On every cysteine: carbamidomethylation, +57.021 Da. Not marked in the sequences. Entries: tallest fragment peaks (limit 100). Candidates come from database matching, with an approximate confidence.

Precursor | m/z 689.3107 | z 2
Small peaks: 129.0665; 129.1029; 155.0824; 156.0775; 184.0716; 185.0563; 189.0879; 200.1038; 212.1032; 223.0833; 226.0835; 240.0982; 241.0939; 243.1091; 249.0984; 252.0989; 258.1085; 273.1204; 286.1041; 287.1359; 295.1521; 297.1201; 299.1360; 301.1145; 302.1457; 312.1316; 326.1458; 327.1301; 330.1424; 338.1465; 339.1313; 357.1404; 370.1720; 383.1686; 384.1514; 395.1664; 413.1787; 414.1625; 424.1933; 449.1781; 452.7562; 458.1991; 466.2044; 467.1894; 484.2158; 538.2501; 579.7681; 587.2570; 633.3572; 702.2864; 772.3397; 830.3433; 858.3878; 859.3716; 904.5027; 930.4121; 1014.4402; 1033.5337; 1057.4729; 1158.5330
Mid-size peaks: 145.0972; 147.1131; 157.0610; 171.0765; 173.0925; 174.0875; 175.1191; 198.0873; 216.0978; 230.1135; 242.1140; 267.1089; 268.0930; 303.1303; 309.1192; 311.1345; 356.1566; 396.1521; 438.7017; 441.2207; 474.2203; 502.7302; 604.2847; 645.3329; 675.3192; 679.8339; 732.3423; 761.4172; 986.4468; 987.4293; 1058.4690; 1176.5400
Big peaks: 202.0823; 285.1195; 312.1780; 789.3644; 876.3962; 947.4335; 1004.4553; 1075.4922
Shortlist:
#1 NSTAGASGGAYEHR | 99%
Modifications: none
Formula: C55H84N20O22
Precursor mass error: -0.0 ppm
Share of listed intensity explained: 80%
Bonds covered: 12 of 13
Protein: Heterogeneous nuclear ribonucleoprotein H (HNRNPH1, P31943)
Residues: 362-375
Measured neutral mass: 1376.607 Da
Peaks accounted for: 129.0665 [int(AG)], 145.0972 [int(TA-CO)], 155.0824 [int(TA-H2O)], 171.0765 [int(ST-H2O)], 173.0925 [int(TA)], 174.0875 [a2], 175.1191 [y1], 184.0716 [b2-H2O], 185.0563 [b2-NH3], 189.0879 [int(ST)], 198.0873 [int(GAS-H2O)], 200.1038 [int(AGA)], 202.0823 [b2], 212.1032 [int(TAG-H2O)], 216.0978 [int(GAS)], 230.1135 [int(TAG)], 249.0984 [int(EH-H2O)], 267.1089 [int(EH)], 273.1204 [int(GASG)], 285.1195 [b3-H2O], 286.1041 [b3-NH3], 287.1359 [int(AGAS)], 295.1521 [y2-NH3], 303.1303 [b3], 312.1780 [y2], 356.1566 [b4-H2O], 357.1404 [b4-NH3], 413.1787 [b5-H2O], 414.1625 [b5-NH3], 424.1933 [y3-NH3], 438.7017 [y8²⁺], 441.2207 [y3], 474.2203 [y9²⁺], 484.2158 [b6-H2O], 502.7302 [y10²⁺], 538.2501 [y11²⁺], 579.7681 [y12-H2O²⁺], 587.2570 [y4-NH3], 604.2847 [y4], 675.3192 [y5], 732.3423 [y6], 772.3397 [y7-NH3], 789.3644 [y7], 858.3878 [y8-H2O], 859.3716 [y8-NH3], 876.3962 [y8], 930.4121 [y9-NH3], 947.4335 [y9], 986.4468 [y10-H2O], 987.4293 [y10-NH3], 1004.4553 [y10], 1057.4729 [y11-H2O], 1058.4690 [y11-NH3], 1075.4922 [y11], 1158.5330 [y12-H2O], 1176.5400 [y12]

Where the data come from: Species: Homo sapiens. Recorded for this sample: clinical group: histologically normal; time: adult; material: monocytes; extract: basic reversed-phase peptide fractionation; method: basic reversed-phase fractionation, LTQ Orbitrap Elite; fraction: 05. Fragmentation technique: HCD.